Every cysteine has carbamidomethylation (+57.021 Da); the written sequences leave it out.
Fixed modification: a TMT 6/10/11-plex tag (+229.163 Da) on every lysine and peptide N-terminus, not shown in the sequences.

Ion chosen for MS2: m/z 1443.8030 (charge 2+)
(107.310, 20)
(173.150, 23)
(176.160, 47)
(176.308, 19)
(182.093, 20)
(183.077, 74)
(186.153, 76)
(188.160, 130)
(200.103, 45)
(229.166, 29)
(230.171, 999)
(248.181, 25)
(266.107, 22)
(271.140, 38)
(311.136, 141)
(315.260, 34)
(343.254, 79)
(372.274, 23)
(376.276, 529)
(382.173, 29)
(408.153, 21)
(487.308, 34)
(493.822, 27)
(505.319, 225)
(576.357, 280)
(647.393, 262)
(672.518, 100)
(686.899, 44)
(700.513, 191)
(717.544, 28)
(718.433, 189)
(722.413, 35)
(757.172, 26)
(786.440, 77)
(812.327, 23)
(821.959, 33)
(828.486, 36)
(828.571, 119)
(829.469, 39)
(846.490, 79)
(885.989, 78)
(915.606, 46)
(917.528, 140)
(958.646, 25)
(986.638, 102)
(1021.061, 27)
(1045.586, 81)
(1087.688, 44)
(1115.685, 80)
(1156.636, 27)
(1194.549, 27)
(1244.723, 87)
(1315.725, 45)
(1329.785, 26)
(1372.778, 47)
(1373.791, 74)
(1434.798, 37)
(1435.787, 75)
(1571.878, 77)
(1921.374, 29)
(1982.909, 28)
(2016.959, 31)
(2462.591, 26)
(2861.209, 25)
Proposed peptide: LKQSAEEQAQAQAQAQAAAEK
ID confidence: confident, 99%
Calculated mass: 2885.5815 Da | Matched intensity: 79% | Species: Mus musculus | Measured neutral mass: 2885.591 Da | Order not fixed by the main ion series: A9-Q10
Annotation:
376.276: y1
505.319: y2
576.357: y3
647.393: y4
718.433: y5
846.490: y6
917.528: y7
1045.586: y8
1315.725: y11
343.254: b1
700.513: b2
828.571: b3
915.606: b4
986.638: b5
1115.685: b6
1244.723: b7
1372.778: b8
1571.878: b10
786.440: b10^2
821.959: b11^2
885.989: b12^2
1021.061: b15^2
487.308: y2-18
828.486: y6-18
829.469: y6-17
315.260: a1
672.518: a2
958.646: a5
1087.688: a6
1434.798: precursor-18^2
200.103: int QA
271.140: int AQA
230.171: tag ion
1373.791: b8 M+1

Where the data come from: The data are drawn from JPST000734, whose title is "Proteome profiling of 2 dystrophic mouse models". Species: Mus musculus. The proteins underwent trypsin digestion. The measurements used Q Exactive as the mass spectrometer and HCD for fragmentation.